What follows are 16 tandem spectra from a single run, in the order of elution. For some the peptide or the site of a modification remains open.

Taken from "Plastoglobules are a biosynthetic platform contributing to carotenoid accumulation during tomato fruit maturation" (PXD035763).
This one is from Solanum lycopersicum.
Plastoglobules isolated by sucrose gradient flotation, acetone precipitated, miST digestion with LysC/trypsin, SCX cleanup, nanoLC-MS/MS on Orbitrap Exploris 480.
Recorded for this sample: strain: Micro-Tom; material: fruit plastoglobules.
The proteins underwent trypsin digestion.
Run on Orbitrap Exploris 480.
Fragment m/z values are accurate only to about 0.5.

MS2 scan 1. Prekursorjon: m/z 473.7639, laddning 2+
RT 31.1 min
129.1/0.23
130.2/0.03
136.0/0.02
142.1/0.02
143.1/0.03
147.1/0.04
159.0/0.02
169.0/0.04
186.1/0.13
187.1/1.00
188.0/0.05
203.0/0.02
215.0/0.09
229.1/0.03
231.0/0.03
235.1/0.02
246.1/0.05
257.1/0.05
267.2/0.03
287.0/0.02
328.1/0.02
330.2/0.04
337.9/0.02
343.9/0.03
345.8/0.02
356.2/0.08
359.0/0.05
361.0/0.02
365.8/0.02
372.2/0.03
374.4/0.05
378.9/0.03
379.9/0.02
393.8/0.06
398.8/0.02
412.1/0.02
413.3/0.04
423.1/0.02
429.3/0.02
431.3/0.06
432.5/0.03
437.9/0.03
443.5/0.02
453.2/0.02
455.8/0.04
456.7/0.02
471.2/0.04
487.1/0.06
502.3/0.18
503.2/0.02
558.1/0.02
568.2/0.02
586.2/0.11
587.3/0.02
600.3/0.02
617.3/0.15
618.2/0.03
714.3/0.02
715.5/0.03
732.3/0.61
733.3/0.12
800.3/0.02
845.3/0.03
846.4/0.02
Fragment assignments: 147.1 [y1], 732.3 [y6], 845.3 [y7], 215.0 [b2], 586.2 [b5], 129.1 [y1-H2O], 714.3 [y6-H2O], 568.2 [b5-H2O], 187.1 [a2], 587.3 [b5+i], 733.3 [y6+i], 846.4 [y7+i]
First choice: TLEQNLTK
Reliability: toss-up, 40%
Could also be: other, toss-up, 60%

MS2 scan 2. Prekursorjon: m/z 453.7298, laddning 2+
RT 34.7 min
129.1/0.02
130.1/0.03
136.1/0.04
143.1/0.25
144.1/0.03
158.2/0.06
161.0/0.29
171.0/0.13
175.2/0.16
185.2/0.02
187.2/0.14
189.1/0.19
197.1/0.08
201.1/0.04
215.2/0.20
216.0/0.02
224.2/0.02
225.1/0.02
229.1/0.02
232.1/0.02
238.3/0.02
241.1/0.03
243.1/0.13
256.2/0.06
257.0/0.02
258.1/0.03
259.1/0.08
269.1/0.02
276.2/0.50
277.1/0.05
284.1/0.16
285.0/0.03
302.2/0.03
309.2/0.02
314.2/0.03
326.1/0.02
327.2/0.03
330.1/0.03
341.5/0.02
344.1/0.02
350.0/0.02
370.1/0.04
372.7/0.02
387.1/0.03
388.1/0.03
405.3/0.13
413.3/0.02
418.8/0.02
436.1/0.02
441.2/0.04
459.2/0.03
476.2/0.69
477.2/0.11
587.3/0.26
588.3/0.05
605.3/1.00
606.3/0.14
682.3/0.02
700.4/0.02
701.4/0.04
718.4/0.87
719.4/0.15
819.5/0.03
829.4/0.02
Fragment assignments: 175.2 [y1], 605.3 [y5], 718.4 [y6], 189.1 [b2], 302.2 [b3], 158.2 [y1-NH3], 256.2 [y2-H2O], 587.3 [y5-H2O], 700.4 [y6-H2O], 701.4 [y6-NH3], 171.0 [b2-H2O], 284.1 [b3-H2O], 161.0 [a2], 606.3 [y5+i], 719.4 [y6+i]
First choice: TSLSDEVR
Reliability: toss-up, 50%
Could also be: other, toss-up, 50%

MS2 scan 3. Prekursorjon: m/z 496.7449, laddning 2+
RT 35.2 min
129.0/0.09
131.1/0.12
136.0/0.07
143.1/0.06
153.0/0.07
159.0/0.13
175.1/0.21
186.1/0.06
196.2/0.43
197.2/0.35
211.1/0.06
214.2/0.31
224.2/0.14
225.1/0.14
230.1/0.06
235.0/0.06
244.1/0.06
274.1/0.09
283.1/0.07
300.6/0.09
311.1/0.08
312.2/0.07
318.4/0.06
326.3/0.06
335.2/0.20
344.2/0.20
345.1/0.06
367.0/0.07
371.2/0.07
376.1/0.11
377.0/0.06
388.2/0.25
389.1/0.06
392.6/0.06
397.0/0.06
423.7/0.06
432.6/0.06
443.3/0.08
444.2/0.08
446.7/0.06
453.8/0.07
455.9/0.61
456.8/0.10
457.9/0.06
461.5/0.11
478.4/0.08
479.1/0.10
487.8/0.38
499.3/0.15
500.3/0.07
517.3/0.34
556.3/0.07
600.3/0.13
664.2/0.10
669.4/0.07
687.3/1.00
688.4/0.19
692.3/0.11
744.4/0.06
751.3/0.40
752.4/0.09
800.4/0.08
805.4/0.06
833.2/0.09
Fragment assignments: 175.1 [y1], 274.1 [y2], 388.2 [y3], 517.3 [y4], 664.2 [y5], 751.3 [y6], 376.1 [y6^2], 371.2 [y3-NH3], 224.2 [b2-H2O], 311.1 [b3-H2O], 800.4 [b7-H2O], 214.2 [a2], 487.8 [precursor-H2O^2], 389.1 [y3+i], 752.4 [y6+i]
First choice: QLSM(ox)ENVR
Reliability: near certain, 99%
Calculated monoisotopic mass: 991.4757 Da
Share of listed intensity explained: 30%

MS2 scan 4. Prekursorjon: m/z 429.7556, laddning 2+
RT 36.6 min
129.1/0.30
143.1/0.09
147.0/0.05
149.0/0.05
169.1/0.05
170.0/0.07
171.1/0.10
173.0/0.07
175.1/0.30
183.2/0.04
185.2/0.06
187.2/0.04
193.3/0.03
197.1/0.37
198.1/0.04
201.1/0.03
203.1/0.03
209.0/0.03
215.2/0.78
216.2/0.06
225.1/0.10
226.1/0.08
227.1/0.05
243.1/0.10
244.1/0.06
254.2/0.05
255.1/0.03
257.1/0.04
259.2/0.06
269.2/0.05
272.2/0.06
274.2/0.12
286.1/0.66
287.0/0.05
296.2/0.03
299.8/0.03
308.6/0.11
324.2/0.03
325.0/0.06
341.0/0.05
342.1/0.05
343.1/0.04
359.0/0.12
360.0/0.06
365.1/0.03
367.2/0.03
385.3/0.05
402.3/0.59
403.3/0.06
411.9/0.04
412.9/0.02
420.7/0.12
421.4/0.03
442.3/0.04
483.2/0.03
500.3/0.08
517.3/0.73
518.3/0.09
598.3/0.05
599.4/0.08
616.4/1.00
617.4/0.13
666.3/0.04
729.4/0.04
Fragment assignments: 175.1 [y1], 274.2 [y2], 402.3 [y3], 517.3 [y4], 616.4 [y5], 308.6 [y5^2], 729.4 [y6], 243.1 [b2], 257.1 [y2-NH3], 500.3 [y4-NH3], 599.4 [y5-NH3], 225.1 [b2-H2O], 324.2 [b3-H2O], 215.2 [a2], 420.7 [precursor-H2O^2], 403.3 [y3+i], 518.3 [y4+i], 617.4 [y5+i]
First choice: EIVDKVR
Reliability: very likely, 95%
Calculated monoisotopic mass: 857.4971 Da
Share of listed intensity explained: 57%

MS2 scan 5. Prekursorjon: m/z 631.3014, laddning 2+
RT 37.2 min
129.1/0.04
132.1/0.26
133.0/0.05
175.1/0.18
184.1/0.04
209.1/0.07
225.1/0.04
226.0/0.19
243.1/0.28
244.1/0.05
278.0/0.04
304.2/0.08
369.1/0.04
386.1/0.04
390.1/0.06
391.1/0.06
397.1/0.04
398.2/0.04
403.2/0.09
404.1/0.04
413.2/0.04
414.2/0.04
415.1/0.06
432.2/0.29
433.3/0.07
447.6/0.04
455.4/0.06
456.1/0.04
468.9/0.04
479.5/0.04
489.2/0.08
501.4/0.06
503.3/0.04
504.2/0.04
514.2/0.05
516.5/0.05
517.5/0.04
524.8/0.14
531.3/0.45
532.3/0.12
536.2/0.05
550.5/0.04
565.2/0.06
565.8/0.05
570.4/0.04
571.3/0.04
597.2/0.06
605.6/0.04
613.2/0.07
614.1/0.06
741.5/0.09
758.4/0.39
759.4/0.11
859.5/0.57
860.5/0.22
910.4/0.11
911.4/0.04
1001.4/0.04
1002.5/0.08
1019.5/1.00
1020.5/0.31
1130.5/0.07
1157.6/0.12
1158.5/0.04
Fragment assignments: none made
First choice: no peptide assigned

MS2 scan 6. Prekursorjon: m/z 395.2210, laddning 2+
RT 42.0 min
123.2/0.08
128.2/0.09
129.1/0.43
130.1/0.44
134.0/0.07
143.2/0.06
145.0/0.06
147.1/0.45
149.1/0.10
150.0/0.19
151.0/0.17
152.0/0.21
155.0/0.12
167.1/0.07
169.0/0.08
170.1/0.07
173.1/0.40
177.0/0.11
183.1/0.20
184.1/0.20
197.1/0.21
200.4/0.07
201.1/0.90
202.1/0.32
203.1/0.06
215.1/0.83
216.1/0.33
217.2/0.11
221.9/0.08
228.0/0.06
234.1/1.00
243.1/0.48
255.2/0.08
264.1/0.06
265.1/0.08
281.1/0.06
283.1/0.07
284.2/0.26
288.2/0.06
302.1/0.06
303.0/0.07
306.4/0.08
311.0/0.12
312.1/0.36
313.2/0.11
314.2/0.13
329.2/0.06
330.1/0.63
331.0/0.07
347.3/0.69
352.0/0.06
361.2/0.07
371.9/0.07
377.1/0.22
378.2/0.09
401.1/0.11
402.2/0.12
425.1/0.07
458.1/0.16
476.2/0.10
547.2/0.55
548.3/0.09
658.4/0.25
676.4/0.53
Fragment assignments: 147.1 [y1], 234.1 [y2], 347.3 [y3], 476.2 [y4], 547.2 [y5], 676.4 [y6], 243.1 [b2], 314.2 [b3], 129.1 [y1-H2O], 329.2 [y3-H2O], 215.1 [a2], 548.3 [y5+i]
First choice: IEAELSK
Reliability: very likely, 90%
Calculated monoisotopic mass: 788.4280 Da
Share of listed intensity explained: 39%

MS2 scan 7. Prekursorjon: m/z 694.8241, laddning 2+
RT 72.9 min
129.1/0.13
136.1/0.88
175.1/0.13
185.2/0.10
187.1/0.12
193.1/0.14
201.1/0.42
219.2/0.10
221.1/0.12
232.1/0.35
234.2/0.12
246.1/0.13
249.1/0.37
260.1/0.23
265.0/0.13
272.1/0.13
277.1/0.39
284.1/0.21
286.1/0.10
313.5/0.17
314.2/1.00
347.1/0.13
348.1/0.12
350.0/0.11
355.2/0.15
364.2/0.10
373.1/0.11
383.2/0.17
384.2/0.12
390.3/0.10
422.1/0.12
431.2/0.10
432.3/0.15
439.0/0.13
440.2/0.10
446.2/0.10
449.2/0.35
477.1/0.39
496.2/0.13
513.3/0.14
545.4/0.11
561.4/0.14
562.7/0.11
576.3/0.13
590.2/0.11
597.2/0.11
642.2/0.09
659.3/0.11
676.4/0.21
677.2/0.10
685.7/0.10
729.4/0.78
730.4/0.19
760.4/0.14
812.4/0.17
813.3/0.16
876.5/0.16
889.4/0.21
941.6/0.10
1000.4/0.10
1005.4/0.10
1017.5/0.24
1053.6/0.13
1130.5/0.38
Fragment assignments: 175.1 [y1], 561.4 [y5], 676.4 [y6], 889.4 [y8], 185.2 [b2], 314.2 [b3], 272.1 [y2-NH3], 597.2 [b6-NH3], 286.1 [a3], 659.3 [y6-NH3 or y12^2], 685.7 [precursor-H2O^2], 677.2 [y6+i]
First choice: AIEGENVDSGQNR
Reliability: very likely, 90%
Calculated monoisotopic mass: 1387.6328 Da
Share of listed intensity explained: 19%

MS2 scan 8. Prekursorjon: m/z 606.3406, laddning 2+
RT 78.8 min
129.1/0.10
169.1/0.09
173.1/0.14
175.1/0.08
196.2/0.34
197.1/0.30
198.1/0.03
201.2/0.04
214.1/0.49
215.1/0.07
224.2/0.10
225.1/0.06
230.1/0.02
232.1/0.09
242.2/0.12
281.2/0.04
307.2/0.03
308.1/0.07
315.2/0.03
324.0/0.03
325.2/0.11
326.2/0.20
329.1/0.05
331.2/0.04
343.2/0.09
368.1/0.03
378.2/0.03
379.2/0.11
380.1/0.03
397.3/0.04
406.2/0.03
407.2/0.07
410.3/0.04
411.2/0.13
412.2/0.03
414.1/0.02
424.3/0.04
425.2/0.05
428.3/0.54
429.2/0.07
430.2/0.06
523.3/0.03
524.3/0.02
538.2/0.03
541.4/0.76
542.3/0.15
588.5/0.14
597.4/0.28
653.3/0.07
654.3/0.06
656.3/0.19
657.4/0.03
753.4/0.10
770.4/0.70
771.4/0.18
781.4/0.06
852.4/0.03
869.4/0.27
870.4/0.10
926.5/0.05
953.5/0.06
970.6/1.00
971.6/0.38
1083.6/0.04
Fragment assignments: none made
First choice: no confident match

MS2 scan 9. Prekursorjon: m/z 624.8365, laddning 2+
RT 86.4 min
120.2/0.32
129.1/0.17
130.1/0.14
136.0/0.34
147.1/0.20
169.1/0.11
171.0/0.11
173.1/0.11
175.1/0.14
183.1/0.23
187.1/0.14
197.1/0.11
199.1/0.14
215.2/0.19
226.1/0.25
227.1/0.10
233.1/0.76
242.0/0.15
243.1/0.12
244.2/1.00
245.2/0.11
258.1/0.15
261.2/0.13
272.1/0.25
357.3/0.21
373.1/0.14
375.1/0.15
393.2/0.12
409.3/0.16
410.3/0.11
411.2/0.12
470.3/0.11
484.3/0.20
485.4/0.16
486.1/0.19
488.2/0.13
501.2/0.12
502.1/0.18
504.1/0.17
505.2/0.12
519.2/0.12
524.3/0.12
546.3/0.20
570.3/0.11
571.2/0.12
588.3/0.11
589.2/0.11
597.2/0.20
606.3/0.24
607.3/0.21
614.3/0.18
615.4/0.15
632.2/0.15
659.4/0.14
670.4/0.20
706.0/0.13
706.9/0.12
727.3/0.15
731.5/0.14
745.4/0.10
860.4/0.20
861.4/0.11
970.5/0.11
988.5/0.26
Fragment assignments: 147.1 [y1], 244.2 [y2], 357.3 [y3], 470.3 [y4], 731.5 [y6], 860.4 [y7], 988.5 [y8], 261.2 [b2], 129.1 [y1-H2O], 226.1 [y2-H2O], 970.5 [y8-H2O], 501.2 [b4-NH3], 233.1 [a2], 861.4 [y7+i]
First choice: FLQEC(cam)TLIPK
Reliability: near certain, 99%
Calculated monoisotopic mass: 1247.6584 Da
Share of listed intensity explained: 33%

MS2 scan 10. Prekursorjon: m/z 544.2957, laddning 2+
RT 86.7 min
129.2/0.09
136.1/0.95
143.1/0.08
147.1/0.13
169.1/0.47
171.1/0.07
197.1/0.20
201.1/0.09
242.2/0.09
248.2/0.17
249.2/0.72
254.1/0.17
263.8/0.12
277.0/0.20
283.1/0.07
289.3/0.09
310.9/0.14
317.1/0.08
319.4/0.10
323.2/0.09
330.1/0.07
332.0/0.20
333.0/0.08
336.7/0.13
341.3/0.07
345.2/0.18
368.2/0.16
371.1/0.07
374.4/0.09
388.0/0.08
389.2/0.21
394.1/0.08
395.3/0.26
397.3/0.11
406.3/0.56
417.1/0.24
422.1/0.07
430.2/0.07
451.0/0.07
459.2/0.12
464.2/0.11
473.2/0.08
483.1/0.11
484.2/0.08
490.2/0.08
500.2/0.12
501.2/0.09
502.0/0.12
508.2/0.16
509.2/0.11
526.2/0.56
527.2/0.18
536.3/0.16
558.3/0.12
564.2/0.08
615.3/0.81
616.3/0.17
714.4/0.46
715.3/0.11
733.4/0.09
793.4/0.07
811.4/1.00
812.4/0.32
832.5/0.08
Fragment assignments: none made
First choice: unassigned

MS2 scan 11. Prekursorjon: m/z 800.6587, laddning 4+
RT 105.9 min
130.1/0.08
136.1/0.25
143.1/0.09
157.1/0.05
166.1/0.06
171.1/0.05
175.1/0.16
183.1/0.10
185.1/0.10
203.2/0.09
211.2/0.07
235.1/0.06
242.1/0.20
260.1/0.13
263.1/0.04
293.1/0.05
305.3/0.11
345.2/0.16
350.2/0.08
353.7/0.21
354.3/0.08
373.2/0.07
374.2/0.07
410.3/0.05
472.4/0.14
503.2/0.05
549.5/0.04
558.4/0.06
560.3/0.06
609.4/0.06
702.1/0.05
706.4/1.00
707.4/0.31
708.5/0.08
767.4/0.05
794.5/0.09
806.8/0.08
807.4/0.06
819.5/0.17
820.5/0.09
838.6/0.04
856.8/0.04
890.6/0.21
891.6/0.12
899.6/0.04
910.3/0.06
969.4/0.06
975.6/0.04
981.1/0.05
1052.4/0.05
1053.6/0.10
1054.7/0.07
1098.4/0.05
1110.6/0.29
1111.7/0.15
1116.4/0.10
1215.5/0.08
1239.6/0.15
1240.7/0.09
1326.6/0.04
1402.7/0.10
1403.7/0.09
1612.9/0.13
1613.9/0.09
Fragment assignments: 175.1 [y1], 558.4 [y5], 353.7 [y6^2], 819.5 [y7], 410.3 [y7^2], 235.1 [b2], 157.1 [y1-H2O], 1612.9 [y15-H2O], 136.1 [imm(Y)], 820.5 [y7+i], 1613.9 [y15-H2O+i]
First choice: YAPFPQGTLFGENM(ox)NALAATNRNFKLAAR
Reliability: long shot, 25%
Could also be: SPDIMKKVQAELVQVLGEGNLMEETDVAR, long shot, 10%; other, likely, 65%

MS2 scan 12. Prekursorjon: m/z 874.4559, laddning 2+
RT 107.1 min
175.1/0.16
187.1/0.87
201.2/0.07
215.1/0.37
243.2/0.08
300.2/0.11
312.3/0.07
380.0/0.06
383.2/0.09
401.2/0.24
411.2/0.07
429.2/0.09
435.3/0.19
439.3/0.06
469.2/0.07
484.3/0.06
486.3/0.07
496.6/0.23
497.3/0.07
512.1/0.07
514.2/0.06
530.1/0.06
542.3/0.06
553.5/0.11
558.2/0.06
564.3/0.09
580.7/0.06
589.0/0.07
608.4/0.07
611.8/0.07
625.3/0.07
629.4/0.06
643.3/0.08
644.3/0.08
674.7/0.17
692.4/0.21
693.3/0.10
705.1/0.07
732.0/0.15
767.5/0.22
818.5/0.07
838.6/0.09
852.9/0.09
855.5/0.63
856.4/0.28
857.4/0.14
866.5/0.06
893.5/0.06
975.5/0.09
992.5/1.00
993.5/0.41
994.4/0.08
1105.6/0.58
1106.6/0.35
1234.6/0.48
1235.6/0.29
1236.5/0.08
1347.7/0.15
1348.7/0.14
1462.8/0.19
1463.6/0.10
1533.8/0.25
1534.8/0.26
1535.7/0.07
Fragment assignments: 175.1 [y1], 992.5 [y8], 1105.6 [y9], 553.5 [y9^2], 1234.6 [y10], 643.3 [b5], 975.5 [y8-NH3], 625.3 [b5-H2O], 486.3 [a4], 993.5 [y8+i], 1106.6 [y9+i], 1235.6 [y10+i]
First choice: VREEEISNM(ox)IDKIR
Reliability: long shot, 30%
Could also be: other, likely, 70%

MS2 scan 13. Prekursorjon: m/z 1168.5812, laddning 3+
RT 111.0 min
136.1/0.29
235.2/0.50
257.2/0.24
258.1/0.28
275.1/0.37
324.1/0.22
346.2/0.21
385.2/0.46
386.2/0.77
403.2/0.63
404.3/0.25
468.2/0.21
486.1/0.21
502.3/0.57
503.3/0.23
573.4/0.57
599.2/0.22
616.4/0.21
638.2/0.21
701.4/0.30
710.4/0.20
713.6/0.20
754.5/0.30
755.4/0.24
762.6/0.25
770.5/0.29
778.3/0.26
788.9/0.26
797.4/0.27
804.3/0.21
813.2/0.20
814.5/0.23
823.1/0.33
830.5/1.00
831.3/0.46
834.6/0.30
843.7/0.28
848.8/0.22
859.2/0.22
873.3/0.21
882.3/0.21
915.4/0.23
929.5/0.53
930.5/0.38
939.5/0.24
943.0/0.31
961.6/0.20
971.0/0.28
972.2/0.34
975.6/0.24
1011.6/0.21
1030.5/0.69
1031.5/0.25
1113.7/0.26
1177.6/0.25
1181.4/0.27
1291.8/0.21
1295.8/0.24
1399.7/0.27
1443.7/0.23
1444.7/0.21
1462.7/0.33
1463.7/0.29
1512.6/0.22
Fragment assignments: none made
First choice: no peptide assigned

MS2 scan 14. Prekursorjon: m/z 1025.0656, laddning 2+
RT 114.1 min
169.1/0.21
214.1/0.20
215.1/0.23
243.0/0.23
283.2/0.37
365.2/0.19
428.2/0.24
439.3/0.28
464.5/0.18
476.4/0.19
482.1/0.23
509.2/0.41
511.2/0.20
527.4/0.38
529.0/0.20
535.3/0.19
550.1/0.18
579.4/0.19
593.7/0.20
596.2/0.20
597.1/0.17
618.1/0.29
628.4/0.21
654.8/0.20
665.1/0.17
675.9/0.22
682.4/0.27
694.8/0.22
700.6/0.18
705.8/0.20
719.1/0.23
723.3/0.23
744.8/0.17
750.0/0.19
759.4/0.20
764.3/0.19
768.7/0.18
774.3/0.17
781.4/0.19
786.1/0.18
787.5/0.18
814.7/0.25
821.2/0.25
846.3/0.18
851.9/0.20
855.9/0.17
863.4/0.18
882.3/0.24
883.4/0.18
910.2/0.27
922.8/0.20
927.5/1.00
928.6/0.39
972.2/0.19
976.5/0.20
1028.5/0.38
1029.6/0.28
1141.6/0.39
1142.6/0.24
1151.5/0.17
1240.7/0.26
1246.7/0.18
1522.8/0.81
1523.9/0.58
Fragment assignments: 759.4 [y7], 927.5 [y9], 1028.5 [y10], 1141.6 [y11], 1240.7 [y12], 1522.8 [y15], 243.0 [b2], 527.4 [b5], 509.2 [b5-H2O], 215.1 [a2], 428.2 [a4], 596.2 [a6], 781.4 [a8], 928.6 [y9+i], 1029.6 [y10+i], 1142.6 [y11+i], 1523.9 [y15+i]
First choice: ELVNAPANVLTPAVLAEEAK
Reliability: likely, 80%
Could also be: ELVNAPANIVTPAVLAEEAK, long shot, 10%

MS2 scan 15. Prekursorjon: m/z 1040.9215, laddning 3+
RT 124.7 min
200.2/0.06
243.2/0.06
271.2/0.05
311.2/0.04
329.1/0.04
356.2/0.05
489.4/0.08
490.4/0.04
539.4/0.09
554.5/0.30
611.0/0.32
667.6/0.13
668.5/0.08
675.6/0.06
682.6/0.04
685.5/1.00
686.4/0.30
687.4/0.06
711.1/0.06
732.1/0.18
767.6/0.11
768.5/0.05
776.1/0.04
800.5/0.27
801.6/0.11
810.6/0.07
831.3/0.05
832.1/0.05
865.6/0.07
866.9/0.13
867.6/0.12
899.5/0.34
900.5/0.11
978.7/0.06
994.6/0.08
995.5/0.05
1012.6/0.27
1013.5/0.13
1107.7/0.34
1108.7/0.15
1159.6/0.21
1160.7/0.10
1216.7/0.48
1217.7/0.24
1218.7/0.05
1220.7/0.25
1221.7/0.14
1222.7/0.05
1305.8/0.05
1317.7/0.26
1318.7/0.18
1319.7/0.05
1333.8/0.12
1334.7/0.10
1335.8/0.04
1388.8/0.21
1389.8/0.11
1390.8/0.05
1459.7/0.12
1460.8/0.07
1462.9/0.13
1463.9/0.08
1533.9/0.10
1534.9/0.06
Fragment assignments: none made
First choice: unassigned

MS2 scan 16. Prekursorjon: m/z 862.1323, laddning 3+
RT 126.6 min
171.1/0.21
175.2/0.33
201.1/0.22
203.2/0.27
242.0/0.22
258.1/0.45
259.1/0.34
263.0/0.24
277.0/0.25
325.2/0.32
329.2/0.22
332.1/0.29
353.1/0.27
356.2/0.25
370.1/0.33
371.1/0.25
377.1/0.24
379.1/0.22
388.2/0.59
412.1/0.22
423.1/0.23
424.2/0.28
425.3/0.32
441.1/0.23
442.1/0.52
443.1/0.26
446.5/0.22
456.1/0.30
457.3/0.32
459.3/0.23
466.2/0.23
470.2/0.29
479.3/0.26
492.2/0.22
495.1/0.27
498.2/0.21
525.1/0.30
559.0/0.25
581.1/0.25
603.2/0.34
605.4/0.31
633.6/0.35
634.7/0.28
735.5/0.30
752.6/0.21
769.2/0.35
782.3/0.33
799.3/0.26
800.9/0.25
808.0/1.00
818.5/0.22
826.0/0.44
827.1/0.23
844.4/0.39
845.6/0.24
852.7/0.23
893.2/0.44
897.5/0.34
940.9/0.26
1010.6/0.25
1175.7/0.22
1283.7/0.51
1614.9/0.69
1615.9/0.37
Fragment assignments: 442.1 [y4], 897.5 [y8], 1010.6 [y9], 1283.7 [y11], 1614.9 [y14], 808.0 [y14^2], 893.2 [y16^2], 633.6 [y17^3], 203.2 [b2], 388.2 [b4], 844.4 [b16^2], 201.1 [y2-NH3], 424.2 [y4-H2O], 242.0 [b3-H2O], 470.2 [b5-NH3], 175.2 [a2], 1615.9 [y14+i]
First choice: DSGQVISIGLPAYC(cam)ILQTLIHSAK
Reliability: very likely, 90%
Calculated monoisotopic mass: 2583.3731 Da
Share of listed intensity explained: 36%